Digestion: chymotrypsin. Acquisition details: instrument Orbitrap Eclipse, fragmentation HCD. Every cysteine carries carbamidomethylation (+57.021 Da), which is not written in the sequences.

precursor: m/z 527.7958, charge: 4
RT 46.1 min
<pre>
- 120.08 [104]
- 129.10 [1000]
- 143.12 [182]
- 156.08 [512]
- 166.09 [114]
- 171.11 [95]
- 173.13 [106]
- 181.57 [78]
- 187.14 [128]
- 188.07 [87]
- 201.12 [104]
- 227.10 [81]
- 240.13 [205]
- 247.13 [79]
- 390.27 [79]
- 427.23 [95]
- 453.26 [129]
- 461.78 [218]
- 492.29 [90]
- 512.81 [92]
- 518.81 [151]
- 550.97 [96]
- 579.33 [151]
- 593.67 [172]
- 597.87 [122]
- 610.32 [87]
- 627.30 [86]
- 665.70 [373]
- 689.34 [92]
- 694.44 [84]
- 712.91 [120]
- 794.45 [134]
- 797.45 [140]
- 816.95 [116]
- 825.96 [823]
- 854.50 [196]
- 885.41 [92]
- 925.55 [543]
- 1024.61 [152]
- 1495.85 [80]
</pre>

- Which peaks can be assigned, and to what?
  y(1) +H 156.08 | y(4) +TGL 427.23 | y(7) +EKL 797.45 | y(8) +K 925.55 | y(9) +V 1024.61 | y(9)^2+ 512.81 | y(11)^2+ +AV 597.87 | y(13)^2+ +TE 712.91 | y(15)^2+ +PE 825.96 | y(15)^3+ 550.97 | y(16)^3+ +K 593.67 | y(18)^3+ +SE 665.70 | b(2) +IS 201.12 | y(15)-H2O^2+ 816.95 | a(2) 173.13 | AV-CO internal 143.12 | AV internal 171.11 | PE internal 227.10

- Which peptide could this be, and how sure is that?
  ISEKPETEAVVKEKLTGLH, probability 99%

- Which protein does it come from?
  Spectrin beta chain, non-erythrocytic 1 (SPTBN1, Q01082), residues 1341 to 1359.

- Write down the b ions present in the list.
  b2.

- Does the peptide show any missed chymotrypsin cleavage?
  2 missed, following L15 and L18.

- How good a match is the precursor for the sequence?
  That is an error of +0.8 ppm, since the calculated m/z is 527.7954.